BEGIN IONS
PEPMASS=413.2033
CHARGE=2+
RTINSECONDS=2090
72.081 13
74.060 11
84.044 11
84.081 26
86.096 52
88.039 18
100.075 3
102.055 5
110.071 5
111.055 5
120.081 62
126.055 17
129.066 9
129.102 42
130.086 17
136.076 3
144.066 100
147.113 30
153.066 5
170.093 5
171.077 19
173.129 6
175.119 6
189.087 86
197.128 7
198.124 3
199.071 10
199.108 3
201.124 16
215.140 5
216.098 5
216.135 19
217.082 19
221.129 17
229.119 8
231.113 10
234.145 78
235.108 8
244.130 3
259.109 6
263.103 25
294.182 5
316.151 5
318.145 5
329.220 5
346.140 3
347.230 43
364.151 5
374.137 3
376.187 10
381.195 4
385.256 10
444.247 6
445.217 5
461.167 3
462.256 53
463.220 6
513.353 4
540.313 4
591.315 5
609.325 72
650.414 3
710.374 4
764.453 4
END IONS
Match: DTFDLSK (99%)
Modified residues: none
Chemical formula: C36H56N8O14
Calculated monoisotopic mass: 824.3916 Da
Explained intensity: 70%
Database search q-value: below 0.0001
Neutral mass: 824.392 Da
Residues the ladder does not order: none
Peak annotations: imm T (74.060) | imm K-NH3 (84.081) | imm L/I (86.096) | a1 (88.039) | imm F (120.081) | y1-H2O (129.102) | y1-NH3 (130.086) | y1 (147.113) | internal-LS-CO (173.129) | a2 (189.087) | b2-H2O (199.071) | internal-LS (201.124) | y2-H2O (216.135) | b2 (217.082) | internal-DL (229.119) | y2 (234.145) | internal-FD-CO (235.108) | internal-FD (263.103) | internal-DLS (316.151) | y3-H2O (329.220) | b3-H2O (346.140) | y3 (347.230) | b3 (364.151) | internal-FDL (376.187) | y4-H2O (444.247) | b4-H2O (461.167) | y4 (462.256) | internal-FDLS (463.220) | y5-H2O (591.315) | y5 (609.325) | y6 (710.374)

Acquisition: The sample was sourced from Toxoplasma gondii ME49. Sample conditions: strain: ME49; extract: in-gel tryptic digest. Digested with trypsin. The spectra were recorded on Orbitrap Eclipse.